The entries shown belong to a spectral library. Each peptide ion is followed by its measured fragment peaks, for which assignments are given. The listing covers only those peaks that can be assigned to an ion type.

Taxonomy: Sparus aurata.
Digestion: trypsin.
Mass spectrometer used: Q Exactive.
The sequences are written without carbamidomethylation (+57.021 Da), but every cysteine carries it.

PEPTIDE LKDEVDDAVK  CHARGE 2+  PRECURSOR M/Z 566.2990
[84.045:42] [imm E-H2O]
[84.081:239] [imm K-NH3]
[86.097:414] [imm L/I]
[88.039:21] [imm D]
[101.107:18] [imm K]
[102.055:32] [imm E]
[129.102:1000] [y_1-H2O]
[130.086:88] [y_1-NH3]
[147.112:188] [y_1]
[225.159:22] [b_2-NH3]
[242.185:77] [b_2]
[245.076:42] [DE internal]
[246.180:52] [y_2]
[302.096:23] [DDA internal]
[317.217:56] [y_3]
[344.144:25] [DEV internal]
[357.212:32] [b_3]
[401.165:36] [VDDA internal]
[432.243:49] [y_4]
[501.242:37] [y_9-NH3++]
[509.754:144] [y_9++]
[547.270:44] [y_5]
[646.337:47] [y_6]
[775.379:57] [y_7]
[872.395:20] [y_8-H2O]
[886.411:20] [b_8]
[890.405:312] [y_8]
[1018.500:19] [y_9]
ID confidence: 99%

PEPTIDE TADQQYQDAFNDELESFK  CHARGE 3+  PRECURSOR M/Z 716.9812
[173.091:501] [b_2]
[215.138:217] [EL-CO internal]
[216.096:183] [DQ-CO internal]
[227.065:195] [DE-H2O internal]
[230.076:166] [ND internal]
[243.132:161] [EL internal]
[244.091:601] [DQ internal]
[245.076:203] [DE internal]
[262.117:146] [FN internal]
[288.118:188] [b_3]
[292.127:246] [QY internal]
[294.179:330] [y_2]
[315.128:171] [ADQ internal]
[359.117:177] [NDE internal]
[372.150:194] [DQQ internal]
[381.211:616] [y_3]
[407.153:195] [YQD internal]
[416.173:191] [b_4]
[492.243:147] [y_4-H2O]
[510.253:437] [y_4]
[526.224:177] [b_5-H2O]
[527.208:173] [b_5-NH3]
[535.214:151] [DQQY internal]
[544.234:567] [b_5]
[623.338:414] [y_5]
[689.282:147] [b_6-H2O]
[707.294:208] [b_6]
[734.369:159] [y_6-H2O]
[752.380:374] [y_6]
[867.404:661] [y_7]
[950.381:351] [b_8]
[964.420:316] [y_8-NH3]
[981.447:1000] [y_8]
[1111.493:150] [y_9-NH3]
[1128.513:498] [y_9]
[1314.581:231] [y_11]
ID confidence: 99%

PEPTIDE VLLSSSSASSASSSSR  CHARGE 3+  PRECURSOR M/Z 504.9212
[175.118:266] [y_1]
[185.164:734] [a_2]
[213.159:570] [b_2]
[332.154:88] [y_3-NH3]
[349.181:174] [y_3]
[436.213:418] [y_4]
[523.245:1000] [y_5]
[594.281:453] [y_6]
[681.312:421] [y_7]
[768.343:400] [y_8]
[926.411:98] [y_10]
ID confidence: 99%